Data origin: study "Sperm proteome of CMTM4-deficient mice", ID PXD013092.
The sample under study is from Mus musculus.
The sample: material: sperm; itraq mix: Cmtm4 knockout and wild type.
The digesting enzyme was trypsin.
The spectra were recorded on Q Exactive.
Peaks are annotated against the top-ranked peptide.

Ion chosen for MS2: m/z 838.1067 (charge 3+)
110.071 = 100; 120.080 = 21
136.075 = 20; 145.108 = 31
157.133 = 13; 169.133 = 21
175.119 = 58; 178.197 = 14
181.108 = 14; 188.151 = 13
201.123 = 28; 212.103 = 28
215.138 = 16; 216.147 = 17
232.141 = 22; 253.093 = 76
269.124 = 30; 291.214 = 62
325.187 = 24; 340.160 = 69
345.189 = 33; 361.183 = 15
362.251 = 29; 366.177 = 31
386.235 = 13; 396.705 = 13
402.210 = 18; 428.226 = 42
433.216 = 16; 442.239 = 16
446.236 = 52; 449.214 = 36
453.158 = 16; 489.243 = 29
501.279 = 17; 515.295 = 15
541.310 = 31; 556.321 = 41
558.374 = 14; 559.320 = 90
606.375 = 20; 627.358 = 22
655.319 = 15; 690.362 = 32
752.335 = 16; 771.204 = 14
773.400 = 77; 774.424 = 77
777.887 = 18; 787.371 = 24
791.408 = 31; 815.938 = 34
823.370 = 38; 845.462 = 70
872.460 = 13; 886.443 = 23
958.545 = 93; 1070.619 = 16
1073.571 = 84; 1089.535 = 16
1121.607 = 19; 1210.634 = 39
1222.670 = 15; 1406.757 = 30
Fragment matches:
y1+ 175.12
y2+ 232.14
y5+ 556.32
y6+ 627.36
y7+ 774.42
y8+ 845.46
y9+ 958.55
y10+ 1073.57
y11+ 1210.63
y13+ 1406.76
b1+ 216.15
b2+ 345.19
b3+ 446.24
b4+ 559.32
b5+ 690.36
b6+ 791.41
b13++ 777.89
y4-NH3+ 442.24
b3-H2O+ 428.23
b4-H2O+ 541.31
b6-H2O+ 773.40
b7-H2O+ 872.46
a1+ 188.15
int TV 201.12
int PN 212.10
int TL 215.14
int HD 253.09
int PNL 325.19
int HDI 366.18
int DPVH 449.21
H immonium 110.07
F immonium 120.08
intact tag 145.11
Candidate: (itraq4)-AETLMTVTDPVHDIAFAPNLGR
Estimated probability: 0.99
Mods: an iTRAQ 4-plex tag on the N-terminus
Elemental formula: C108[13C]3H178N29[15N]O34S
Precursor error: +2.8 ppm
Protein match: Nucleoporin SEH1 (Seh1l, Q8R2U0)
Neutral mass: 2511.298 Da
Residues whose order the peaks leave open: V7-D9, P10-V11, P18-L20